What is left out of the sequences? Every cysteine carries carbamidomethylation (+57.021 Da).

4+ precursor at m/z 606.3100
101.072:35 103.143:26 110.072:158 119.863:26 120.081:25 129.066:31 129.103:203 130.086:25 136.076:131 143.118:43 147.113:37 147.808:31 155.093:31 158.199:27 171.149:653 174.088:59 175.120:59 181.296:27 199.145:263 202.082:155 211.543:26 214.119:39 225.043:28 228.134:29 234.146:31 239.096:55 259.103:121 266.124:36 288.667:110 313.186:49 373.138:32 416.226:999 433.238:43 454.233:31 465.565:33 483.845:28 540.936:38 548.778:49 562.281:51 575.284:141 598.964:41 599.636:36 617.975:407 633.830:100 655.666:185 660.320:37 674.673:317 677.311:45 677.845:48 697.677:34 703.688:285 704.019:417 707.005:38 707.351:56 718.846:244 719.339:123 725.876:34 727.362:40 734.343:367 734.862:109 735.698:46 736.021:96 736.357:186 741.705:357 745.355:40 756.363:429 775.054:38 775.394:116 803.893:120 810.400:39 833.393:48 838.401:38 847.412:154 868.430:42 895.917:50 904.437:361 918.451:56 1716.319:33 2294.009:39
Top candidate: VVNSGLGASPASRPTRDPQDPSGR isolated at M+1
Confidence: 0.90
Elemental formula: C99H165N35O36
Bonds covered: 11 of 23
Protein match: Epithelial-stromal interaction protein 1 (EPSTI1, Q96J88)
Residues: 7-30
Organism: Homo sapiens
Precursor neutral mass: 2421.211 Da (M+1 peak)
Peak annotations: 101.072: Q immonium, 129.066: int. GA, 171.149: a2, 174.088: int. NS-CO, 175.120: y1, 199.145: b2, 202.082: int. NS, 214.119: int. VN, 228.134: int. GLG, 259.103: int. NSG, 313.186: b3, 416.226: y4, 575.284: y16 3+, 598.964: y17 3+, 617.975: y18 3+, 655.666: y19 3+, 674.673: y20 3+, 703.688: y21 3+, 704.019: y21 3+ isotope, 734.862: y13 2+, 741.705: y22 3+, 756.363: y7, 810.400: y15-NH3 2+

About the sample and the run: Organism(s): Homo sapiens. Experimental condition: material: peripheral blood mononuclear cells; treatment: inflammatory stimulation plus dexamethasone; extract: cytoplasmic proteins. Protease for the digest: trypsin. Ion dissociation was performed by HCD.